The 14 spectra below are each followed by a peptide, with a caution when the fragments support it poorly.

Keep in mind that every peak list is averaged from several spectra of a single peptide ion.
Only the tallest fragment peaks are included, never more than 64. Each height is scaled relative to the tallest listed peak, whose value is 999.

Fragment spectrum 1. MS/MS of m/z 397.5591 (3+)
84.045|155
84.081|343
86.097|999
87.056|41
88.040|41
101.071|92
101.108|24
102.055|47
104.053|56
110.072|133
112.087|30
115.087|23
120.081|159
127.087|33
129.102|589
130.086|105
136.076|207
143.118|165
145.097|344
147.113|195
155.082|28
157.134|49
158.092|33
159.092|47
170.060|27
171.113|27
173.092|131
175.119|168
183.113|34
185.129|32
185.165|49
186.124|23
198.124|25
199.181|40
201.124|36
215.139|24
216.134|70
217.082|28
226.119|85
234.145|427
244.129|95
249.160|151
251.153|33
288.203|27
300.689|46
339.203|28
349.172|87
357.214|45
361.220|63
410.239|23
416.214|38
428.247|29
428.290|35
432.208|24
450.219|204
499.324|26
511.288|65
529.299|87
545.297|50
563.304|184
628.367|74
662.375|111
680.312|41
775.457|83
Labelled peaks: 84.081 [imm(K-NH3)], 86.097 [imm(L/I)], 88.040 [imm(D)], 101.108 [imm(K)], 129.102 [y1-H2O], 130.086 [y1-NH3], 145.097 [a2], 147.113 [y1], 155.082 [b2-H2O], 173.092 [b2], 215.139 [int. LT], 216.134 [y2-H2O], 217.082 [int. TD], 234.145 [y2], 244.129 [int. DK], 349.172 [y3], 357.214 [int. DKL], 416.214 [b4], 428.247 [int. ADKL], 432.208 [y4-H2O], 450.219 [y4], 511.288 [b5-H2O], 529.299 [b5], 563.304 [y5], 628.367 [b6], 662.375 [y6], 775.457 [y7]
Candidate: TADKLVLTDSK
Reliability: very strong
Formula: C51H91N13O19 | Monoisotopic mass: 1189.6554 Da | Bond coverage: 8 of 10

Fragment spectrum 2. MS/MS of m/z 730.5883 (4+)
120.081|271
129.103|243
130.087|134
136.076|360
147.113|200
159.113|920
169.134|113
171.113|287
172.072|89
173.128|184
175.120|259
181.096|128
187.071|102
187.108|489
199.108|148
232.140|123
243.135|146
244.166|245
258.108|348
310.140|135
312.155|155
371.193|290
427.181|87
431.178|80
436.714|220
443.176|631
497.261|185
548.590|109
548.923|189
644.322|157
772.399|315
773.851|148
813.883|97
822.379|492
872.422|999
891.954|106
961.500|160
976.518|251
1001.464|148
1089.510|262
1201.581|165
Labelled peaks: 120.081 [imm(F)], 159.113 [a2], 171.113 [int. PT-CO], 175.120 [y1], 181.096 [int. PT-H2O], 187.071 [int. GE], 187.108 [b2], 199.108 [int. PT], 232.140 [y2], 431.178 [int. TDVD], 436.714 [y7^2], 443.176 [int. PTED], 497.261 [y4], 548.590 [y14^3], 548.923 [y14^3 13C], 644.322 [y5], 773.851 [y13^2], 822.379 [y14^2], 872.422 [y7], 1001.464 [y8], 1201.581 [y10]
Candidate: SVTDVDSGESVSIPTEDISEPMFHQGR
Reliability: strong
Formula: C122H191N33O48S | Monoisotopic mass: 2918.3240 Da | Bond coverage: 10 of 26

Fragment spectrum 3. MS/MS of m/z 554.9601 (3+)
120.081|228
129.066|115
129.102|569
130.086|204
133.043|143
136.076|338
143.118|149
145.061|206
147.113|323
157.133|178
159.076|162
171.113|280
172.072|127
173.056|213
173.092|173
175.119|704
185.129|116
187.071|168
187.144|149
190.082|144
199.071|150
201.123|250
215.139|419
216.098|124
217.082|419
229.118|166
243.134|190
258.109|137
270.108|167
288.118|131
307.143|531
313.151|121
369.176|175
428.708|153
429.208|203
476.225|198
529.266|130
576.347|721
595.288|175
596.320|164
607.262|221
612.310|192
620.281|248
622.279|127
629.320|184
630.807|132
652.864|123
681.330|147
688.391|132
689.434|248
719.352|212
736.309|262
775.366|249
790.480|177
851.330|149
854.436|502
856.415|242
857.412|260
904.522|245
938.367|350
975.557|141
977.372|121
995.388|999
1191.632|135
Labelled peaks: 175.119 [y1], 199.071 [b2-H2O], 217.082 [b2], 258.109 [int. N[+0.9840]AA], 270.108 [b3-H2O], 288.118 [b3], 576.347 [y5], 596.320 [y11^2], 652.864 [y12^2], 689.434 [y6], 790.480 [y7], 904.522 [y8], 975.557 [y9], 1191.632 [y11]
Candidate: TN[+0.9840]AALDTANTISSVKR
Reliability: very strong
Formula: C68H119N21O27 | Monoisotopic mass: 1661.8584 Da | Bond coverage: 10 of 15

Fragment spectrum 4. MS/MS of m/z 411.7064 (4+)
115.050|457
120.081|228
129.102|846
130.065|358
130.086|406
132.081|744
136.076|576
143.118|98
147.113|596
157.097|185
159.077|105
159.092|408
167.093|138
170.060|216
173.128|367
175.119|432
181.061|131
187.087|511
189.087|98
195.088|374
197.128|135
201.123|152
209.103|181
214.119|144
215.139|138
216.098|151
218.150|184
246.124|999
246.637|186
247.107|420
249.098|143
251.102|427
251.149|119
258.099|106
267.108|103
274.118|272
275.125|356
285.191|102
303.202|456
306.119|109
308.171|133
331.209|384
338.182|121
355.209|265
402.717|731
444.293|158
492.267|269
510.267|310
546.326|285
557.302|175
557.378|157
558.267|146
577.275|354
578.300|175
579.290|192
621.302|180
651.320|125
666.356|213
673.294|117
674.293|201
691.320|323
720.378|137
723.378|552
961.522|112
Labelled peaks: 129.102 [y1-H2O], 130.086 [y1-NH3], 147.113 [y1], 159.092 [imm(W)], 201.123 [y2-NH3], 218.150 [y2], 246.124 [a2], 246.637 [y4^2], 274.118 [b2], 308.171 [int. GHL], 338.182 [y3-NH3], 355.209 [y3], 492.267 [y4], 578.300 [y10^2], 720.378 [y6], 961.522 [y8]
Candidate: SWSQGHLQIN[+0.9840]HHAK
Reliability: very strong
Formula: C72H106N24O21 | Monoisotopic mass: 1642.7964 Da | Bond coverage: 8 of 13

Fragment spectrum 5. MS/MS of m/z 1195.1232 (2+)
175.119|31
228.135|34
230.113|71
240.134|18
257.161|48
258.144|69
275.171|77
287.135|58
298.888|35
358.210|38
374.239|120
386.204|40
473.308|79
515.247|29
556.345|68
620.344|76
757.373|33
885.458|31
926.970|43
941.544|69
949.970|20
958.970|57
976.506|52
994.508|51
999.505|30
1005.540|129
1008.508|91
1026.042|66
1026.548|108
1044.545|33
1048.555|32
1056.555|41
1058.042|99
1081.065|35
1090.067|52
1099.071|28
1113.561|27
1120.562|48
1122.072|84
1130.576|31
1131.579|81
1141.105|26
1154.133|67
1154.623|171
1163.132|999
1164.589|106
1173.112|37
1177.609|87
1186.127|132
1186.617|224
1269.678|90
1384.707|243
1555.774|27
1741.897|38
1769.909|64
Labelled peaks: 228.135 [int. VQ], 230.113 [b2], 257.161 [y2-H2O], 258.144 [y2-NH3], 275.171 [y2], 287.135 [b3], 358.210 [a4], 374.239 [y3], 386.204 [b4], 473.308 [y4], 515.247 [b5], 556.345 [y5-CH4SO], 620.344 [y5], 757.373 [b7], 885.458 [b16^2], 941.544 [y9-CH4SO], 949.970 [b17-H2O^2], 958.970 [b17^2], 999.505 [b18-H2O^2], 1005.540 [y9], 1008.508 [b18^2], 1056.555 [y10-CH4SO], 1058.042 [b19^2], 1113.561 [b20-NH3^2], 1120.562 [y10], 1122.072 [b20^2], 1163.132 [prec-CH4SO^2], 1186.127 [prec-H2O^2], 1186.617 [prec-NH3^2], 1269.678 [b11], 1384.707 [b12], 1555.774 [b14], 1741.897 [a16], 1769.909 [b16]
Candidate: TQGVELEIRKDDGNTIM[+15.9949]VVQK
Reliability: very strong
Formula: C100H173N29O36S | Monoisotopic mass: 2388.2319 Da | Bond coverage: 13 of 20

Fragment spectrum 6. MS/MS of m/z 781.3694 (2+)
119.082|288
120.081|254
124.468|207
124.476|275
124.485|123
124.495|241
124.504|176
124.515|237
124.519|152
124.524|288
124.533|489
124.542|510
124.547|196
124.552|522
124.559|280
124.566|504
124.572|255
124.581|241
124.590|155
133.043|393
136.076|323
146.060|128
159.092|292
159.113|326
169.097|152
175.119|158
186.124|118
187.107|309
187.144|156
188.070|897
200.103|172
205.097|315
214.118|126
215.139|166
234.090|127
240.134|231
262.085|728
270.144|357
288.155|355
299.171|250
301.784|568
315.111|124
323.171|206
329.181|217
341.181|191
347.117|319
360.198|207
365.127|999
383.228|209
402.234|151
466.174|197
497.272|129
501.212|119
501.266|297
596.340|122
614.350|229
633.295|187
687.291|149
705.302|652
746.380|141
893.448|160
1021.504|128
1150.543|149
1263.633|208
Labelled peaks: 133.043 [imm(C(cam))], 159.092 [imm(W)], 159.113 [a2], 169.097 [b2-H2O], 187.107 [b2], 205.097 [y1], 240.134 [int. PAA], 270.144 [b3-H2O], 288.155 [b3], 329.181 [int. TLN], 341.181 [int. PAAT], 347.117 [y2-H2O], 365.127 [y2], 383.228 [b4-H2O], 466.174 [y3], 497.272 [b5-H2O], 501.212 [int. PAATC[+57.0215]], 596.340 [b6-H2O], 614.350 [b6], 687.291 [y6-H2O], 705.302 [y6]
Candidate: SVTLNVDQPAATC[+57.0215]W
Reliability: very strong
Formula: C67H104N18O23S | Monoisotopic mass: 1560.7242 Da | Bond coverage: 7 of 13

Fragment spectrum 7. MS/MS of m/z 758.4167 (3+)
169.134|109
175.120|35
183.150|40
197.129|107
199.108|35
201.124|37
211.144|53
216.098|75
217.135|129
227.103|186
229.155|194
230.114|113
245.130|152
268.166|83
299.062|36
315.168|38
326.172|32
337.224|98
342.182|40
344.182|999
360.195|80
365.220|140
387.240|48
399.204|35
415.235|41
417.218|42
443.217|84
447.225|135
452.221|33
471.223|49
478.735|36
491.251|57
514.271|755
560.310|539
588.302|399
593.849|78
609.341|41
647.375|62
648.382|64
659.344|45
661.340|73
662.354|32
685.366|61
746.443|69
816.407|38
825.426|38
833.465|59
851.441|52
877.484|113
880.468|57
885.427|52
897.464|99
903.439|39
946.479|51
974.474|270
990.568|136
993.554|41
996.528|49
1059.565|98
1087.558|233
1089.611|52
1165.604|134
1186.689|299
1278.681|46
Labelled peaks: 197.129 [b2-H2O], 443.217 [b9-H2O^2], 452.221 [b9^2], 478.735 [b10-H2O^2], 593.849 [y11^2], 647.375 [y6], 685.366 [b7], 746.443 [y7], 816.407 [b8], 877.484 [y8], 885.427 [b9-H2O], 903.439 [b9], 946.479 [a10], 974.474 [b10], 990.568 [y9], 1059.565 [a11], 1087.558 [b11], 1186.689 [y11]
Candidate: TIRADGAMSALPVLMVTAEAKK
Reliability: strong
Formula: C98H173N27O30S2 | Monoisotopic mass: 2272.2283 Da | Bond coverage: 9 of 21

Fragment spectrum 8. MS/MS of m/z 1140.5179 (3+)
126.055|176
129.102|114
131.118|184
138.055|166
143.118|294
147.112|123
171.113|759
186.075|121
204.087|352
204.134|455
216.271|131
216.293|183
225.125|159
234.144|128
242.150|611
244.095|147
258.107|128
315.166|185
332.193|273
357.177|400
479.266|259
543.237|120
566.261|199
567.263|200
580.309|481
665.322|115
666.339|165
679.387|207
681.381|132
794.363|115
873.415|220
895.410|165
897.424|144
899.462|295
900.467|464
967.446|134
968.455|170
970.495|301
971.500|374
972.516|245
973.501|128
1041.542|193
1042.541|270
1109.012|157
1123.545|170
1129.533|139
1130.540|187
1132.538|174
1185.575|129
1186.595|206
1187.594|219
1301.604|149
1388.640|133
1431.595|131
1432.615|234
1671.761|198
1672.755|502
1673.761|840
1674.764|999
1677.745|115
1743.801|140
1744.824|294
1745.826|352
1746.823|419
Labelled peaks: 129.102 [y1-H2O], 147.112 [y1], 234.144 [y2], 566.261 [y5], 665.322 [y6], 794.363 [y7], 895.410 [y8], 1129.533 [y10], 1130.540 [y10 13C], 1671.761 [y15]
Candidate: TN[+0.9840]LN[+0.9840]N[+0.9840]TTTNLSEAQSRIQDADYATEVSNMSK
Reliability: very weak
Other possibilities: TN[+0.9840]LN[+0.9840]NTTTN[+0.9840]LSEAQSRIQDADYATEVSNMSK, very weak; TN[+0.9840]LNN[+0.9840]TTTN[+0.9840]LSEAQSRIQDADYATEVSNMSK, very weak; TNLN[+0.9840]N[+0.9840]TTTN[+0.9840]LSEAQSRIQDADYATEVSNMSK, very weak
These differ only in where the modification sits.

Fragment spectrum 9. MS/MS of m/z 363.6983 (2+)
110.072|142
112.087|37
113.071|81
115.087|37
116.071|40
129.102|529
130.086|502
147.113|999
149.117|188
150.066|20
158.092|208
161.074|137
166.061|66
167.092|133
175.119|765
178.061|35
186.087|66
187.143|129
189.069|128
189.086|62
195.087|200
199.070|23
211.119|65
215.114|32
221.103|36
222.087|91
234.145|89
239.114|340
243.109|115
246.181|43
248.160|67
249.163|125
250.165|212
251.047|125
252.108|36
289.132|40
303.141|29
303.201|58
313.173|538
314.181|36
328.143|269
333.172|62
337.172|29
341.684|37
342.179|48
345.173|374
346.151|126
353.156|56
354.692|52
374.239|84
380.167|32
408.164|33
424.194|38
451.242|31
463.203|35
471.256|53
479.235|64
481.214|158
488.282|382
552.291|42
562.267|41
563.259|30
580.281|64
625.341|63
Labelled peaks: 110.072 [imm(H)], 129.102 [y1-H2O], 130.086 [y1-NH3], 147.113 [y1], 158.092 [int. NA-CO], 186.087 [int. NA], 211.119 [a2], 221.103 [b2-H2O], 239.114 [b2], 243.109 [int. NAG], 246.181 [y2], 252.108 [int. HN], 303.201 [y3], 313.173 [y6^2], 342.179 [int. NAGV], 353.156 [b3], 354.692 [prec-H2O^2], 374.239 [y4], 380.167 [int. HNAG], 424.194 [b4], 463.203 [b5-H2O], 471.256 [y5-NH3], 481.214 [b5], 488.282 [y5], 552.291 [a6], 562.267 [b6-H2O], 563.259 [b6-NH3], 580.281 [b6], 625.341 [y6]
Candidate: THNAGVK
Reliability: very strong
Formula: C30H51N11O10 | Monoisotopic mass: 725.3820 Da | Bond coverage: 6 of 6

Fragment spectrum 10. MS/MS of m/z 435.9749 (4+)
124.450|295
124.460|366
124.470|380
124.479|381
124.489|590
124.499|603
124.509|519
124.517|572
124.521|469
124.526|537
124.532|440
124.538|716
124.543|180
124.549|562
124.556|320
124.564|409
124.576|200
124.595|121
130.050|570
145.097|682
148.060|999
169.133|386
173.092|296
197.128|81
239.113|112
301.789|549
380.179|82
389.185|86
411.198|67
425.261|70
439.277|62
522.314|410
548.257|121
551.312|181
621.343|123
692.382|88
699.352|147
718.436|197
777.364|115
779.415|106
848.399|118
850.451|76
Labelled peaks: 130.050 [y1-H2O], 145.097 [a2], 148.060 [y1], 173.092 [b2], 380.179 [b8-H2O^2], 389.185 [b8^2], 411.198 [b4], 548.257 [b5], 699.352 [b14^2], 777.364 [b8], 848.399 [b9]
Candidate: TATHHASAAPARPQPVE
Reliability: strong
Formula: C74H117N25O24 | Monoisotopic mass: 1739.8703 Da | Bond coverage: 7 of 16

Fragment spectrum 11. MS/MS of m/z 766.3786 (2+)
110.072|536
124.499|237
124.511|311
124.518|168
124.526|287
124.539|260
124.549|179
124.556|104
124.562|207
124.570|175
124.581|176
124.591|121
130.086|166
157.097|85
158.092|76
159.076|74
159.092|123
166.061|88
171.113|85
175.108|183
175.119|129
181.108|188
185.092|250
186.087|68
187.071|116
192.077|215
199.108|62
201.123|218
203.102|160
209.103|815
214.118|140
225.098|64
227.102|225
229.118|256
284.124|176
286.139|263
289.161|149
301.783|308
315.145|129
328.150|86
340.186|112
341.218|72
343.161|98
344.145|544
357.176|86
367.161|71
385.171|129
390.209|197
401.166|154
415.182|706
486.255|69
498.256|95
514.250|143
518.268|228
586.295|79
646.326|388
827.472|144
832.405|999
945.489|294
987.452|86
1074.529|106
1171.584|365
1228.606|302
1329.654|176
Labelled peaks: 158.092 [y1-NH3], 159.092 [imm(W)], 175.108 [a2], 175.119 [y1], 185.092 [b2-H2O], 203.102 [b2], 284.124 [int. GPE], 286.139 [b3-H2O], 289.161 [y3], 340.186 [int. PEI], 343.161 [b4-H2O], 357.176 [int. TTGP], 385.171 [int. TGPE], 390.209 [y4], 518.268 [y5], 586.295 [y10^2], 646.326 [y6], 832.405 [y7], 945.489 [y8], 1074.529 [y9], 1171.584 [y10], 1228.606 [y11], 1329.654 [y12]
Candidate: TTTGPEIWQQTGGR
Reliability: very strong
Formula: C65H102N20O23 | Monoisotopic mass: 1530.7427 Da | Bond coverage: 11 of 13

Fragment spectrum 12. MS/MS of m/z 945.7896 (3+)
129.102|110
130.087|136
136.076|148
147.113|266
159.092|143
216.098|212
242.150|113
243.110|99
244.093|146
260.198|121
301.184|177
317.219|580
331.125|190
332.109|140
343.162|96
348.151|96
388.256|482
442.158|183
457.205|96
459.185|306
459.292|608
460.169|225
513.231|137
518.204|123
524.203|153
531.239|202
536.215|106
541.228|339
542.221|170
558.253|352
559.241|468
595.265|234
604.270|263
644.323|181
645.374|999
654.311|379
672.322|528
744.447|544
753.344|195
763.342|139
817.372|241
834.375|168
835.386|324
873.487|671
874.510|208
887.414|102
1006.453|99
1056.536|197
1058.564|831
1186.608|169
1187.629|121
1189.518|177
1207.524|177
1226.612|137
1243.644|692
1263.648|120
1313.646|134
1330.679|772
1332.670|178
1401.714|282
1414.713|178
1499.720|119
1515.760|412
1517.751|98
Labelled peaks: 129.102 [y1-H2O], 130.087 [y1-NH3], 136.076 [imm(Y)], 147.113 [y1], 159.092 [imm(W)], 216.098 [int. ASG], 242.150 [int. AGL], 243.110 [int. QN], 244.093 [int. DQ], 260.198 [y2], 317.219 [y3], 332.109 [b3], 343.162 [int. DQV], 388.256 [y4], 442.158 [b4-H2O], 459.292 [y5], 460.169 [b4], 531.239 [a5], 541.228 [b5-H2O], 559.241 [b5], 644.323 [a6], 645.374 [y6], 654.311 [b6-H2O], 672.322 [b6], 744.447 [y7], 817.372 [b7-H2O], 835.386 [b7], 873.487 [y8], 1006.453 [b9], 1058.564 [y10], 1189.518 [b11-H2O], 1207.524 [b11], 1226.612 [y12-NH3], 1243.644 [y12], 1313.646 [y13-NH3], 1330.679 [y13], 1401.714 [y14], 1515.760 [y15]
Candidate: TDDQVIYGNNSLNASGQNAEVWAAGLK
Reliability: very strong
Formula: C121H187N35O44 | Monoisotopic mass: 2834.3471 Da | Bond coverage: 20 of 26

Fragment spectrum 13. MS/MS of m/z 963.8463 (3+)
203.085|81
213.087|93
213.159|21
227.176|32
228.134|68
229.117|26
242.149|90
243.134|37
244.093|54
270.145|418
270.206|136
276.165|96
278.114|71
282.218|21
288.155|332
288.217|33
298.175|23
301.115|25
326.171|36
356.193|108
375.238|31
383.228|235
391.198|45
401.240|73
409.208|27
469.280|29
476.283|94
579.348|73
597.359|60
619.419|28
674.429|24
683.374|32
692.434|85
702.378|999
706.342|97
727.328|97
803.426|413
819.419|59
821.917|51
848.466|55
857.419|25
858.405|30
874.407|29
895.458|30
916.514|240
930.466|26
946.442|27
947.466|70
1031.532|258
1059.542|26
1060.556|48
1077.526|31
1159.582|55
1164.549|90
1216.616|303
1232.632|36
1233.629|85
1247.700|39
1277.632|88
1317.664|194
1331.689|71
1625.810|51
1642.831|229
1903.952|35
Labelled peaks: 213.087 [int. PD], 213.159 [int. VI], 227.176 [int. IL], 229.117 [int. DL], 244.093 [int. QD], 270.145 [b3-H2O], 276.165 [y2], 278.114 [int. YN], 288.155 [b3], 301.115 [int. GQD], 326.171 [int. PDL], 375.238 [y3], 383.228 [b4-H2O], 391.198 [int. LYN], 401.240 [b4], 476.283 [y4], 579.348 [b6-H2O], 597.359 [b6], 692.434 [b7-H2O], 702.378 [y6], 803.426 [y7], 821.917 [y15^2], 895.458 [y16^2], 916.514 [y8], 1031.532 [y9], 1159.582 [y10], 1216.616 [y11], 1247.700 [b11], 1317.664 [y12], 1625.810 [y15-NH3], 1642.831 [y15], 1903.952 [y17]
Candidate: SVTLPVILYNFPDLTGQDLTPETVTR
Reliability: very strong
Formula: C131H209N31O42 | Monoisotopic mass: 2888.5171 Da | Bond coverage: 16 of 25

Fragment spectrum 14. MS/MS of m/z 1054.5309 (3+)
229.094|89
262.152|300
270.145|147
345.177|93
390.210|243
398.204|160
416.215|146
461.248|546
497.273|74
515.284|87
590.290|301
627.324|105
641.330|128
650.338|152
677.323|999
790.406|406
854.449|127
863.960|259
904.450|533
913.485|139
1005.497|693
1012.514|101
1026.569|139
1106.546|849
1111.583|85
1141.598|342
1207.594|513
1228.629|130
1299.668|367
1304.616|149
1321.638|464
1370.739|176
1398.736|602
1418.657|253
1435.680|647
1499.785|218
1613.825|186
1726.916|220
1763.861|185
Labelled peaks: 229.094 [int. NN], 262.152 [y2], 270.145 [b3-H2O], 345.177 [b4], 390.210 [y3], 398.204 [b5-H2O], 416.215 [b5], 461.248 [y4], 497.273 [b6-H2O], 515.284 [b6], 590.290 [y5], 641.330 [b13-H2O^2], 650.338 [b13^2], 677.323 [y6], 790.406 [y7], 863.960 [b17^2], 904.450 [y8], 913.485 [b9], 1005.497 [y9], 1026.569 [b10], 1106.546 [y10], 1141.598 [b11], 1207.594 [y11], 1228.629 [b12], 1299.668 [b13], 1304.616 [y12-NH3], 1321.638 [y12], 1370.739 [a14], 1398.736 [b14], 1418.657 [y13-NH3], 1435.680 [y13], 1499.785 [b15], 1613.825 [b16], 1726.916 [b17], 1763.861 [y16]
Candidate: SSLGAVQNRLDSAVTNLNNTTTNLSEAQSR
Reliability: very strong
Formula: C127H217N43O51 | Monoisotopic mass: 3160.5709 Da | Bond coverage: 23 of 29

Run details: The sample was taken from Escherichia coli. Fragmentation by HCD.